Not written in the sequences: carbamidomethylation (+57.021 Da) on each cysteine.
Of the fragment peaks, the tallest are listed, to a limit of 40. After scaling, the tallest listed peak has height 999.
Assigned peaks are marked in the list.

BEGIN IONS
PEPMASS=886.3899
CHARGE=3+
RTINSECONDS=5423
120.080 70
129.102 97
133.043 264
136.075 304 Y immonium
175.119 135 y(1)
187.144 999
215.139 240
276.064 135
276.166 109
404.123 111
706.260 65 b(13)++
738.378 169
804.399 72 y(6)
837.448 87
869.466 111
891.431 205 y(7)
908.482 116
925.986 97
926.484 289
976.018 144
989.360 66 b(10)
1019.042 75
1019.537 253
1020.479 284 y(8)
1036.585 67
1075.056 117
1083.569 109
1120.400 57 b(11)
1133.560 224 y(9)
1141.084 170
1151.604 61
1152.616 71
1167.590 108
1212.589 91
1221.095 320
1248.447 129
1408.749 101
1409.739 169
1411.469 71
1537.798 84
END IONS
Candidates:
- DGSTTDSHGMMQYLLESNTWVER [probable]
Molecular formula: C111H169N31O41S2; Theoretical neutral mass: 2656.1534 Da; Error: -2.1 ppm; Share of listed intensity explained: 22%; Cleavages seen: 8 of 22; Organism: Dicentrarchus labrax; Precursor neutral mass: 2656.148 Da
Probable co-eluting peptide: TICDQSVNSLQGSIDKAVGYLETR, charge 3, m/z 885.44; its peaks: 215.139 -> b(2), 276.166 -> y(2), 738.378 -> y(6), 837.448 -> y(7), 908.482 -> y(8), 1151.604 -> y(10), 1408.749 -> y(13)

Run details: Taxon: Dicentrarchus labrax. Recorded for this sample: material: blood serum. Proteolysis: trypsin. Measured on Orbitrap Exploris 480.